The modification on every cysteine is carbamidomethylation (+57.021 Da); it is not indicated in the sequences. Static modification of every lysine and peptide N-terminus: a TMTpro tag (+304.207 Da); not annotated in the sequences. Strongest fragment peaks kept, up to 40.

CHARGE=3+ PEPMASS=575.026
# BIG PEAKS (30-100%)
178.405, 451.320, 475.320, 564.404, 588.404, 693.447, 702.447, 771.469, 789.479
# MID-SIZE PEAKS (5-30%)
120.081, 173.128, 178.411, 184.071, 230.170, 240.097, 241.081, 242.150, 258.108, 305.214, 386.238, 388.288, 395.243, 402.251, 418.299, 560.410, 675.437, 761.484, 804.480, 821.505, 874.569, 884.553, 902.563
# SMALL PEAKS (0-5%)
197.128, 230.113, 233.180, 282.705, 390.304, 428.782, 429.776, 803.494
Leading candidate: LGINSLQELK 0.99
Mods: only the fixed ones
Formula: C65[13C]14H137N15[15N]4O22
Intensity explained: 78%
Bonds covered: 9 of 9
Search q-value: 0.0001
Source protein: Tumor protein D52 (TPD52, P55327)
Position in protein: 111-120
Organism: Homo sapiens
Neutral mass: 1722.056 Da
Ions assigned:
451.320: y1
789.479: b5
588.404: b3
564.404: y2
475.320: b2
702.447: b4
771.469: b5-H2O
693.447: y3
418.299: b1
821.505: y4
804.480: y4-NH3
902.563: b6
258.108: internal QE
305.214: intact tag
402.251: y4-H2O 2+
761.484: a5
560.410: a3
675.437: y3-H2O
884.553: b6-H2O
874.569: a6
240.097: internal QE-H2O
242.150: internal LQ
803.494: y4-H2O
230.113: internal QE-CO
282.705: y2 2+
390.304: a1

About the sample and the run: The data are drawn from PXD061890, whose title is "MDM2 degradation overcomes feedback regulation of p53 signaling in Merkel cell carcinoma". The specimen is from Homo sapiens. The study tests whether degrading MDM2 (KTX-049, KT-253) activates p53 more potently than inhibiting it (DS-3032) in Merkel cell carcinoma. In this dataset, virus-positive MCC cell lines MKL-1 and WaGa were treated in triplicate with DMSO, KTX-049 or DS-3032 for 1 or 24 h. Their proteomes were profiled by TMT multiplexing, with each run being one fraction of a cell-line plex. The protein sample was treated with trypsin for digestion. These are HCD spectra acquired on Orbitrap Fusion Lumos.